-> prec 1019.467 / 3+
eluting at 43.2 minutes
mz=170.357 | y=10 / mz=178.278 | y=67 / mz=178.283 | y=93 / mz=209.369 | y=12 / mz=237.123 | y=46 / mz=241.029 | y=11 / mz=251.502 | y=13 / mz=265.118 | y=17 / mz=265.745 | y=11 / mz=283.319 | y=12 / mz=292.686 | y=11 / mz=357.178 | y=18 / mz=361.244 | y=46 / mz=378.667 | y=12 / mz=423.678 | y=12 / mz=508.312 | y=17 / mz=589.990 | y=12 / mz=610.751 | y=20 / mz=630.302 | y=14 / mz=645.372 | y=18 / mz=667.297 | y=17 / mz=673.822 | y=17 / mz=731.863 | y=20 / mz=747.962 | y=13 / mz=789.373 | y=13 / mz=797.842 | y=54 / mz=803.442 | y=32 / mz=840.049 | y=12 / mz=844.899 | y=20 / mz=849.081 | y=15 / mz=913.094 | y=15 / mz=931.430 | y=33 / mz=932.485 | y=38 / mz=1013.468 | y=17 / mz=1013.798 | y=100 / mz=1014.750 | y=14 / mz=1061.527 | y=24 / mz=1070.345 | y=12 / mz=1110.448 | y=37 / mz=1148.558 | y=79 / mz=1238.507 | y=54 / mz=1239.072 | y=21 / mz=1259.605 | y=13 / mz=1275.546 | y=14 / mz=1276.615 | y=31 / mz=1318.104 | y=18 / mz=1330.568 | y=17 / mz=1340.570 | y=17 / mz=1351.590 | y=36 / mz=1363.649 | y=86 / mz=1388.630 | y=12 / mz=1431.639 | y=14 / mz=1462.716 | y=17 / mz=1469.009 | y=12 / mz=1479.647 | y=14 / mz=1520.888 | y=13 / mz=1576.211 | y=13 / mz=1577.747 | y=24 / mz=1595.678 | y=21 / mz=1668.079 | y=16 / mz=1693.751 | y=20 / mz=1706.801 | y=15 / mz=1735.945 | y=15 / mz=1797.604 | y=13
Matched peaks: y3 +TIK 361.244, y4 +F 508.312, y5 +H 645.372, y7 +GT 803.442, y8 +E 932.485, y9 +E 1061.527, y10 +S 1148.558, y11 +Q 1276.615, y12 +S 1363.649, y13 +V 1462.716, y13²⁺ 731.863, y14 +D 1577.747, y14²⁺ 789.373, y25³⁺ 931.430, b2 +TY 265.118, b10 1110.448, b11 +Q 1238.507, b12 +L 1351.590, b13 +Q 1479.647, b14²⁺ +D 797.842, b15 +V 1693.751, y11-NH3²⁺ 630.302, y15-NH3²⁺ 844.899, b11-H2O²⁺ 610.751, b12-H2O²⁺ 667.297, a2 237.123, parent-H2O³⁺ 1013.468, parent-NH3³⁺ 1013.798, internal LQD 357.178
Sequence: TYGTGTHNDYQLQDVSQSEEGTHFTIK 0.99
PTMs: none
Theoretical neutral mass: 3055.3795 Da
Matched intensity: 61%
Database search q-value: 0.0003
Protein: UDP-N-acetylmuramoyl-tripeptide--D-alanyl-D-alanine ligase (murF, P96613)
Protein positions: 240-266
Precursor neutral mass: 3055.379 Da

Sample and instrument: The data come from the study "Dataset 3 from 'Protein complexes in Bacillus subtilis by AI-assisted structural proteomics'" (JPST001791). The sample comes from Bacillus subtilis subsp. subtilis str. 168. Recorded for this sample: strain: 168; material: cells, soluble proteome; treatment: in-cell crosslinking with DSSO; extract: crosslinked peptides enriched by cation exchange and size exclusion chromatography. Proteolytic enzyme: trypsin. Tandem mass spectra were obtained on Orbitrap Fusion Lumos.